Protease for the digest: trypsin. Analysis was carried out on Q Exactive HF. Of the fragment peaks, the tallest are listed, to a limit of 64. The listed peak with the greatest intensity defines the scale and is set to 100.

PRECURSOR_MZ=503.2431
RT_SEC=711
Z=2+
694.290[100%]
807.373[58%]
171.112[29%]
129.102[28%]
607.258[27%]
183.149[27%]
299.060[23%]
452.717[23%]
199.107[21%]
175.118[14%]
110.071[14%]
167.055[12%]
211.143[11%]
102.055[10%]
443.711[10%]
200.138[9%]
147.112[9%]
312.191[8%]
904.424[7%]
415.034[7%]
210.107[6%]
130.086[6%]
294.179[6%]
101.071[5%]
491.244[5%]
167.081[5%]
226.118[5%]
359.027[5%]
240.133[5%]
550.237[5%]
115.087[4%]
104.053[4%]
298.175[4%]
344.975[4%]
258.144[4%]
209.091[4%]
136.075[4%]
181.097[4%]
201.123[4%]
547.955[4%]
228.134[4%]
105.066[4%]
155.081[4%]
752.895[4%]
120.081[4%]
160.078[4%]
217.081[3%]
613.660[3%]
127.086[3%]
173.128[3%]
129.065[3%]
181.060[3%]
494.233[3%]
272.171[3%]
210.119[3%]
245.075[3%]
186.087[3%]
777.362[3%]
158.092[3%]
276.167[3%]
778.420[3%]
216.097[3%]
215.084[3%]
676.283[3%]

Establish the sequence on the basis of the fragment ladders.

Taking the precursor at m/z 503.2431 with its charge of 2+, we get a neutral mass of 1004.472 Da.

y-ion series, C-terminus onward, starting at 19.018 (water plus a proton):
y1 175.118: +156.100 = R
y2 276.167: +101.049 = T
y4 550.237: +274.070 = possibly C(+57.02) + N (order not shown)
y5 607.258: +57.021 = G
y6 694.290: +87.032 = S
y7 807.373: +113.083 = L/I
y8 904.424: +97.051 = P
Final y -> MH+: 101.05 = T

b ladder, read from the N-terminal end, beginning with a proton (1.007):
b2 199.107: +198.100 = possibly P + T (order not shown)
b3 312.191: +113.084 = L/I

Reading, N- to C-terminus: TPLSG(274.070 Da)TR (unresolved stretches are given as masses). Read L as L or I.

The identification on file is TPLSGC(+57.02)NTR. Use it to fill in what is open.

274.070: C(+57.02)N, 274.074 by calculation
Its calculated mass is 1004.471 Da, and the precursor gives 1004.472.

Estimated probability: 99%
Peak assignments:
y1-17: 158.092
a2: 171.112
int LS-28: 173.128
y1: 175.118
b2-18: 181.097
int PL-28: 183.149
b2: 199.107
int LS: 201.123
int PL: 211.143
int NT: 216.097
int LSG-18: 240.133
int LSG: 258.144
y2: 276.167
b3-18: 294.179
int PLS: 298.175
b3: 312.191
y8-18^2: 443.711
y8^2: 452.717
precursor-18^2: 494.233
y4: 550.237
y5: 607.258
y6-18: 676.283
y6: 694.290
y7: 807.373
y8: 904.424